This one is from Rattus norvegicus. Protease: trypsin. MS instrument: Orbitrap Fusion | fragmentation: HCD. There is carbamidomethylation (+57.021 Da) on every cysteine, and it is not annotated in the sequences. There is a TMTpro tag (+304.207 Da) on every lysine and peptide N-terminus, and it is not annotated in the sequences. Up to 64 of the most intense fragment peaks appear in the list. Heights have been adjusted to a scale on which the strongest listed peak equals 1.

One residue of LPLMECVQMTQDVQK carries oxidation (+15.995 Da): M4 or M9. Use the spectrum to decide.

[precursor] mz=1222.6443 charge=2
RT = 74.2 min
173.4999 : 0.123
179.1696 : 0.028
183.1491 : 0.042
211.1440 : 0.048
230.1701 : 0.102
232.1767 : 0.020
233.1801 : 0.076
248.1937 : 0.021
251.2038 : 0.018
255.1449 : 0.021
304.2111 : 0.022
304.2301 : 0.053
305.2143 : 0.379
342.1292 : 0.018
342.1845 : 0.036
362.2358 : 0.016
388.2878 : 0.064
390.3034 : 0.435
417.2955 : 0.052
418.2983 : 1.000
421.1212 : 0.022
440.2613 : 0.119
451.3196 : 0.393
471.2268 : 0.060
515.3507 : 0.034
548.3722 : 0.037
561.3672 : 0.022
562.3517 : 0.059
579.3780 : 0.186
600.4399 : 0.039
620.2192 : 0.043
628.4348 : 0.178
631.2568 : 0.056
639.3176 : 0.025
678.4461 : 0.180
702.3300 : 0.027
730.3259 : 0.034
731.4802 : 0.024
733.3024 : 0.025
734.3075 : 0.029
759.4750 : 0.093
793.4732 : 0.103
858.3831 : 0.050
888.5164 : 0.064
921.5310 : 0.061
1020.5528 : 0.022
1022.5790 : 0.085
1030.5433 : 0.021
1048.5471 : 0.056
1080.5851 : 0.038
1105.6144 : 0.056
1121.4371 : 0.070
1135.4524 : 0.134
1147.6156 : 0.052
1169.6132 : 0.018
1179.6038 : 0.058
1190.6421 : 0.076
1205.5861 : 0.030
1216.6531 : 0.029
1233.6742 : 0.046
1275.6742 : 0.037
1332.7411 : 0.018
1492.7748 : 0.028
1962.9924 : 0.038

ion(s): b4 at 759.4750, b5 at 888.5164 and b6 at 1048.5471 | fits: M9 | does not fit: M4. LPLMECVQM(ox)TQDVQK, modified at M9.

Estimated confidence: firm, 99%
Fragment annotation: internal-PL-CO (183.15); internal-PL (211.14); cleaved tag (305.21); internal-PLM (342.18); a1 (390.30); b1 (418.30); internal-MEC (421.12); y1 (451.32); internal-PLME (471.23); b2 (515.35); y2-H2O (561.37); y2-NH3 (562.35); y2 (579.38); a3 (600.44); b3 (628.43); internal-PLMEC (631.26); y3 (678.45); internal-PLMECV (730.33); a4 (731.48); b4 (759.48); y4 (793.47); b5 (888.52); y5 (921.53); a6 (1020.55); y6 (1022.58); b6-H2O (1030.54); b6 (1048.55); y7-CH4SO (1105.61); b7 (1147.62); y7 (1169.61); precursor-CH4SO^2+ (1190.64); y8-CH4SO (1233.67); b8 (1275.67); y9-CH4SO (1332.74); y10-CH4SO (1492.77); y14-CH4SO (1962.99)